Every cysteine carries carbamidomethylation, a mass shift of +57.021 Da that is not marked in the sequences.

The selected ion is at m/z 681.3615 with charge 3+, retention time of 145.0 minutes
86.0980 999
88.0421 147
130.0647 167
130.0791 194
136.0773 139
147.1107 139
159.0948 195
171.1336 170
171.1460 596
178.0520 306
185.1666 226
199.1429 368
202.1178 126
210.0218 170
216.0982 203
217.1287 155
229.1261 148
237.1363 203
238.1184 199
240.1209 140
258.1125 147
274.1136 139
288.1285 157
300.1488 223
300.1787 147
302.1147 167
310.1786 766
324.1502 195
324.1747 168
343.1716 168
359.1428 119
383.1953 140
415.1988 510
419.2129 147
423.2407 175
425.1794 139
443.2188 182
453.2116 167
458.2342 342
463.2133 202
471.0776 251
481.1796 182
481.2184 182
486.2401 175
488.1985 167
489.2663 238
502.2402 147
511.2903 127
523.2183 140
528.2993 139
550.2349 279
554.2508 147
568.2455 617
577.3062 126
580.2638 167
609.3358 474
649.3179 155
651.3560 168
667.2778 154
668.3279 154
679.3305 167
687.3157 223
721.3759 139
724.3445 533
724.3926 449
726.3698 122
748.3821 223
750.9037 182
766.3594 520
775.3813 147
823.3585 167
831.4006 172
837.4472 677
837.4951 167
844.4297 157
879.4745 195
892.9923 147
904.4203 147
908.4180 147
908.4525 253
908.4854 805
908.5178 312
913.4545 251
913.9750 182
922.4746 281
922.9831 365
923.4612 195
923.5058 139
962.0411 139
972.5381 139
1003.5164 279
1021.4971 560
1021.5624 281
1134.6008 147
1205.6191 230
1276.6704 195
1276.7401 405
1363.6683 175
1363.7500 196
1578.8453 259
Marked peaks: immonium L/I 86.0980, immonium Y 136.0773, y1 147.1107, a2 171.1460, b2 199.1429, internal-VH 237.1363, internal-DW-CO 274.1136, internal-DW 302.1147, y2 310.1786, internal-IDW 415.1988, y6(2+) 419.2129, b4 443.2188, internal-AIDW 486.2401, b10-H2O(2+) 502.2402, y8(2+) 511.2903, y4 609.3358, b6 679.3305, y5 724.3445, b7-H2O 748.3821, y13(2+) 750.9037, b7 766.3594, y6 837.4472, y7 908.4854, y16-H2O(2+) 913.4545, y16-NH3(2+) 913.9750, y16(2+) 922.4746, y16(2+) M+1 922.9831, b10-H2O 1003.5164, b10 1021.4971, y8 1021.5624, b11 1134.6008, b12 1205.6191, y11 1276.6704, y12 1363.7500
Match: VVEDVHSPSAIAIDWIYK, probability 0.99
Backbone bonds with an ion: 12 of 17
Residues whose order the peaks leave open: E3-D4, P8-A10, W15-I16

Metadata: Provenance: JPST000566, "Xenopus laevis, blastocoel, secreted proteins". Species of origin: Xenopus laevis. Proteolysis was carried out with trypsin.